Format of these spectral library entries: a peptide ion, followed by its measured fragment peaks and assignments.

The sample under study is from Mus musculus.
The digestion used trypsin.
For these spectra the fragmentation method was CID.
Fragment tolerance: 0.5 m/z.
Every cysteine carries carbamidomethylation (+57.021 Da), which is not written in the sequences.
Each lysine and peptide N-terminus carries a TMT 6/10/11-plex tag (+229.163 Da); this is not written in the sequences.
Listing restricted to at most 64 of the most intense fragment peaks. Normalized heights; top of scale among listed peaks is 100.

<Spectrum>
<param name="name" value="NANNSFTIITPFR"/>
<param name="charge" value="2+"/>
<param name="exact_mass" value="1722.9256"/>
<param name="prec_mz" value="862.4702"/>
<mzs>854.3 840.8 792.2 1306.6 845.3 836.3 835.0 1205.3 827.7 757.2 847.4 1310.3 853.4 811.8 1381.4 520.2 841.9 1495.5 1567.5 979.2 1568.5 837.1 1569.4 1092.3 1570.5 1206.0 833.5 1074.2 402.2 846.2 994.3 995.5 1204.3 830.9 1196.4 1566.5 1091.3 681.6 633.2 419.1 848.4 978.2 508.1 832.7 415.1 992.7 851.6 344.2 505.2 376.2 767.1 1073.3 967.3 832.1 643.3 634.2 1033.0 731.1 819.1 693.1 746.2 960.1 521.1 918.4</mzs>
<intensities>100 61 38 21 20 18 18 15 14 13 12 12 11 11 10 10 10 9 9 9 8 7 7 7 7 7 7 7 7 6 6 6 6 6 6 6 6 6 6 6 6 6 6 5 5 5 5 5 5 5 5 5 5 5 5 5 5 5 5 5 5 5 4 4</intensities>
<assignment>"prec-NH3^2+" "" "" "" "" "" "" "" "" "" "y_7" "" "prec-H2O^2+" "" "" "y_4" "" "" "" "" "" "" "" "" "" "" "" "" "y_3-NH3" "" "" "" "" "" "" "" "" "" "y_5" "y_3" "y_7 iso1" "" "" "" "b_2" "" "" "b_1" "" "" "" "" "" "" "b_4" "" "" "" "" "" "" "" "y_4 iso1" ""</assignment>
</Spectrum>
Reliability: confident

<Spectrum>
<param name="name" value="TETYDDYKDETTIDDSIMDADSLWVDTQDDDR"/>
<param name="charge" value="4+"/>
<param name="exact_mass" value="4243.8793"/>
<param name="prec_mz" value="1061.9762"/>
<mzs>1095.3 1027.3 1018.0 1128.4 864.2 1149.4 1549.9 963.3 1150.4 1549.1 995.5 865.4 1232.7 1200.5 928.2 1233.6 1132.9 964.3 1484.3 1089.3 1298.3 910.5 860.1 1020.1 960.7 1483.4 1033.4 1391.8 989.5 1356.1 749.2 1176.4 816.3 846.2 520.2 1167.3 866.3 1448.9 1299.3 1151.4 1540.0 1642.5 945.3 1075.1 1036.2 1053.5 1131.3 1548.5 847.2 1021.0 1492.6 1449.6 1493.3 911.4 738.4 1046.5 737.7 1048.9 1263.4 946.2 648.2 1008.6 966.5 1122.5</mzs>
<intensities>100 99 87 82 72 46 44 40 38 38 34 33 30 30 26 24 23 22 20 20 19 18 18 18 17 16 16 16 16 15 15 13 13 11 11 11 11 11 10 10 10 9 9 9 8 7 7 7 7 7 7 6 6 6 6 6 6 6 6 6 5 5 5 5</intensities>
<assignment>"" "" "b_13^2+" "" "y_7" "y_9" "" "y_8" "y_9 iso1" "b_23^2+" "" "y_7 iso1" "b_17^2+" "" "" "" "b_15^2+" "y_8 iso1" "" "a_7" "b_18^2+" "b_11^2+" "b_10^2+" "" "" "b_22-H2O^2+" "" "" "" "" "y_6" "b_16^2+" "" "y_7-H2O" "y_4" "" "" "b_21^2+" "" "" "" "" "y_8-H2O" "b_14^2+" "" "" "y_9-H2O" "" "" "" "b_22^2+" "" "" "" "" "" "b_8^2+" "y_18^2+" "" "" "y_5" "" "" ""</assignment>
</Spectrum>
Reliability: confident

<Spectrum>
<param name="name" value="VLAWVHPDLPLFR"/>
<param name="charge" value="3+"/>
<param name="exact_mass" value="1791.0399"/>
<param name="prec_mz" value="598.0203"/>
<mzs>857.3 798.3 468.3 497.8 858.4 645.3 429.3 699.2 574.3 588.8 454.3 799.3 488.6 532.1 935.3 809.5 580.0 630.8 592.0 735.7 760.3 513.2 994.3 819.1 570.3 700.2 475.1 376.2 646.4 732.4 817.8 617.0 563.0 581.1 669.2 489.5 533.2 720.2 547.9 582.3 805.7 446.2 474.1 607.0 584.0 587.2 797.1 859.3 350.1 721.3 213.0 936.4 585.6 606.1 491.1 524.5 844.1 564.9 576.5 575.8 631.5 800.2 433.4 770.5</mzs>
<intensities>100 75 73 23 22 21 20 19 18 15 11 11 10 9 9 8 7 6 6 6 5 5 4 4 4 4 3 3 3 3 3 3 3 3 3 3 3 3 2 2 2 2 2 2 2 2 2 2 2 2 2 2 2 2 2 2 2 2 2 2 2 2 2 2</intensities>
<assignment>"y_7" "b_5" "b_6^2+" "y_8^2+" "y_7 iso1" "y_5" "y_7^2+" "b_4" "b_8^2+" "" "" "b_5 iso1" "y_8-H2O^2+ or y_12^3+" "y_4" "b_6" "b_12^2+" "" "b_9^2+" "" "b_11^2+" "y_6" "b_3" "y_8" "" "" "b_4 iso1" "" "" "y_5 iso1" "y_12^2+" "" "" "" "" "" "" "y_4 iso1" "" "" "" "" "" "" "" "" "" "" "" "" "" "" "b_6 iso1" "" "" "" "" "" "" "" "" "" "" "" ""</assignment>
</Spectrum>
Reliability: confident

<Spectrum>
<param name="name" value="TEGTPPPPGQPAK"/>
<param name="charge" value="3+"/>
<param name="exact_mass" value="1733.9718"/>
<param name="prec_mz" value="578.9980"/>
<mzs>544.1 559.5 618.1 596.7 596.0 573.1 272.6 619.3 545.2 574.1 455.4 406.8 510.9 1192.5 541.0 587.5 1191.4 447.2 550.7 273.3 826.2 477.3 376.2 358.2 503.9 380.2 462.2 532.6 557.8 570.1 575.1 551.6 600.1 327.9 546.2 697.1 564.5 463.1 561.2 553.1 567.4 812.2 543.1 827.3 531.9 672.1 680.0 644.8 562.5 558.5 729.0 381.2 563.4 616.8 715.2 349.2 556.1 337.0 592.1 680.7 671.1</mzs>
<intensities>100 88 43 32 28 23 16 13 11 9 6 6 6 6 5 5 5 4 4 4 4 3 3 3 3 3 3 3 3 2 2 2 2 2 2 2 2 2 2 2 2 2 2 2 2 1 1 1 1 1 1 1 1 1 1 1 1 1 1 1 1</intensities>
<assignment>"y_3" "y_9^2+" "b_4" "b_10^2+" "" "prec-H2O^3+" "y_3^2+" "b_4 iso1" "y_3 iso1" "" "b_7^2+" "b_6^2+" "y_8^2+" "" "" "" "b_10" "y_2" "" "" "y_6" "" "y_1" "" "b_8^2+" "" "y_7^2+" "" "" "" "" "" "b_4-H2O" "" "" "" "" "" "" "" "" "" "" "y_6 iso1" "" "" "" "" "" "" "" "" "" "" "" "" "" "" "" "" ""</assignment>
</Spectrum>
Reliability: confident